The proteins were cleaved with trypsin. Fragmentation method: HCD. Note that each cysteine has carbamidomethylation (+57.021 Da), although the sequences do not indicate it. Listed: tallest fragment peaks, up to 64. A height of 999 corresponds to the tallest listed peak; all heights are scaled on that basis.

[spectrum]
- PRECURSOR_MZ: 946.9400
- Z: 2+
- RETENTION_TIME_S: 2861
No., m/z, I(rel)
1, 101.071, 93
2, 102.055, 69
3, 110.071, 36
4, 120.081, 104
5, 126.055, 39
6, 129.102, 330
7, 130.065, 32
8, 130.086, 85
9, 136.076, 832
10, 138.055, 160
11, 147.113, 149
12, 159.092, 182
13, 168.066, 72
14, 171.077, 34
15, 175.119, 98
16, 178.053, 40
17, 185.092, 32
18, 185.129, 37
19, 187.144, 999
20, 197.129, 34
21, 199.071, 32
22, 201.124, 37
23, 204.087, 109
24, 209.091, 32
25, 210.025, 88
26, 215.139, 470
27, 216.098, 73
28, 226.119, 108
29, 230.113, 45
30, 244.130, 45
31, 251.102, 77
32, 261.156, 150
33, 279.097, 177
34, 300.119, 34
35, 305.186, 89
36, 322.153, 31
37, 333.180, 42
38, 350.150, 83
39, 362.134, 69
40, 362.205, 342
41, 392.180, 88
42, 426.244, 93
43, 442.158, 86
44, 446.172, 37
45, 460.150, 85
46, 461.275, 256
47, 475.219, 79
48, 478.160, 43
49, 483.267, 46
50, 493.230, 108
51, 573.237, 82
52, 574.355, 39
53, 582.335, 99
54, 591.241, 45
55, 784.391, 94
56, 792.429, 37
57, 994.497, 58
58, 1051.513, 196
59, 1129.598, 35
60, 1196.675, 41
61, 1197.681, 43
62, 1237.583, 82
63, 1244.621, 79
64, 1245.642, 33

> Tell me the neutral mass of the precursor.
1891.865 Da = 2 × (m/z − 1.00728).

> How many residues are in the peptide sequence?
The peptide has 16 residues.

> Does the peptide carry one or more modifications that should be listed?
No modifications to list.

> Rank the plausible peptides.
TLYDYWGSDSMIVTNK
How sure: 99%

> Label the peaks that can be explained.
129.102 is y1-H2O, 130.086 is y1-NH3, 136.076 is imm Y, 147.113 is y1, 159.092 is imm W, 187.144 is a2, 197.129 is b2-H2O, 201.124 is internal-VT, 215.139 is b2, 216.098 is internal-TN, 244.130 is y2-NH3, 251.102 is internal-YD-CO, 261.156 is y2, 279.097 is internal-YD, 322.153 is internal-YW-CO, 350.150 is internal-YW, 362.205 is y3, 392.180 is internal-LYD, 442.158 is internal-YDY, 461.275 is y4, 475.219 is b4-H2O, 493.230 is b4, 574.355 is y5, 792.429 is y7, 994.497 is y9, 1051.513 is y10, 1237.583 is y11